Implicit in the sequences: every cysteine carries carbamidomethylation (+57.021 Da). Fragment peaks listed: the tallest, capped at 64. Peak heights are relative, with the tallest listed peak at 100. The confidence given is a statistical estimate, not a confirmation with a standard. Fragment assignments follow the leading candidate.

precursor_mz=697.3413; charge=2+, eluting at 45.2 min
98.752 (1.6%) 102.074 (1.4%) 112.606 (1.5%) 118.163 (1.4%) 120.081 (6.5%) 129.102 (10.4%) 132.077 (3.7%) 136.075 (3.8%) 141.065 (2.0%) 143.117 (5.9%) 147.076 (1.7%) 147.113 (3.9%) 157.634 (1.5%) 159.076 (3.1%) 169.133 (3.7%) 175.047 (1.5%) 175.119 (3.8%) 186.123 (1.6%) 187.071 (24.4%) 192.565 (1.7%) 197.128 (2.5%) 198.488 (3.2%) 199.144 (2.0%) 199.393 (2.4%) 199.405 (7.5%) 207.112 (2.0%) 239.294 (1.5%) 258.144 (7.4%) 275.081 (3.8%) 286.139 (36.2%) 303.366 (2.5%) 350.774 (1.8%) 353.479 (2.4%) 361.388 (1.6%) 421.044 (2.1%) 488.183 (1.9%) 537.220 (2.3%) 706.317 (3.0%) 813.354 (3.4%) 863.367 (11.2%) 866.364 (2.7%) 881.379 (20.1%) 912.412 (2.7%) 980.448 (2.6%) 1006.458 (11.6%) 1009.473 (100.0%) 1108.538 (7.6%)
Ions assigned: y1 +K = 147.11; y7 = 813.35; y8 +V = 912.41; y9 +P = 1009.47; y10 +V = 1108.54; b2 +GE = 187.07; b3 +V = 286.14; y1-H2O = 129.10; a2 = 159.08; a3 = 258.14; int VP-CO = 169.13; int VP = 197.13; int VV = 199.14
Leading candidate: GEVVPVCVNVGDK with a sodium ion in place of a proton (+21.982 Da); the site is not settled (90%)
Taxon: Schistosoma mansoni | Observed mass: 1392.668 Da

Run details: This sample is of Schistosoma mansoni origin. Experimental condition: material: esophageal fragment of adult worm; time: adult, 45 days after mouse infection. Protease for the digest: trypsin. Instrument = Q Exactive HF.